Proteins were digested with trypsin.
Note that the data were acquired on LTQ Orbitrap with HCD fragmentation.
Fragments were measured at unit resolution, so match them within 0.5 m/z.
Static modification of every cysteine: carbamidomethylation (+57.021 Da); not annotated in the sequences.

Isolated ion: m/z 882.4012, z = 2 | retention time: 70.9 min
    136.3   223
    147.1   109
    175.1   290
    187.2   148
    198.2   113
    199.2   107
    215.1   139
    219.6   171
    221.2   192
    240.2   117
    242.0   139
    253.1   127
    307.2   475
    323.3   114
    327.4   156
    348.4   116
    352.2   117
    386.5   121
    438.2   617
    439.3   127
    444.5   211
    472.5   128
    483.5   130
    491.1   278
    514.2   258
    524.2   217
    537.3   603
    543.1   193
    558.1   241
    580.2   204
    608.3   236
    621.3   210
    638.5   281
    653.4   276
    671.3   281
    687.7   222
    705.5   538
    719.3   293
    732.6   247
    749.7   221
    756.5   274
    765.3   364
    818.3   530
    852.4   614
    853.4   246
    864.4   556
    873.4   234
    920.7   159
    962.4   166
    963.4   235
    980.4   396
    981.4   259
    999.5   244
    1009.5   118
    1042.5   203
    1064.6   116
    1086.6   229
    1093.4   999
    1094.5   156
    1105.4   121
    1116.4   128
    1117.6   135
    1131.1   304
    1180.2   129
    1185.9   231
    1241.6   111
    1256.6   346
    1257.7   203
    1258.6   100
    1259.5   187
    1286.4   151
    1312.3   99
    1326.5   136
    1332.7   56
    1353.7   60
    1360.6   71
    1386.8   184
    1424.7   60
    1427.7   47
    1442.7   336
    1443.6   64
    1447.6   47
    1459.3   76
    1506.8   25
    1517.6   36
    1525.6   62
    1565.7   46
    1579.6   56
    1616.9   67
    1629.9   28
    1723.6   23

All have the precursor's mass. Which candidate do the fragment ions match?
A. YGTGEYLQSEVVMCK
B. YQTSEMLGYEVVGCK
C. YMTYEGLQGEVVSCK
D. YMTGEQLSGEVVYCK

YGTGEYLQSEVVMCK, candidate A. b and y ions with a match: 15 for A, 3 for B, 2 for C and 2 for D.

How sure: high
Assigned peaks: 147.1 = y(1)+ | 221.2 = b(2)+ | 307.2 = y(2)+ | 438.2 = y(3)+ | 439.3 = y(3)+ isotope | 537.3 = y(4)+ | 653.4 = b(6)-H2O+ | 671.3 = b(6)+ | 765.3 = y(6)+ | 852.4 = y(7)+ | 853.4 = y(7)+ isotope | 873.4 = prec-H2O++ | 980.4 = y(8)+ | 999.5 = b(9)+ | 1093.4 = y(9)+ | 1094.5 = y(9)+ isotope | 1256.6 = y(10)+ | 1257.7 = y(10)+ isotope | 1326.5 = b(12)+ | 1424.7 = y(12)-H2O+ | 1442.7 = y(12)+ | 1443.6 = y(12)+ isotope | 1525.6 = y(13)-H2O+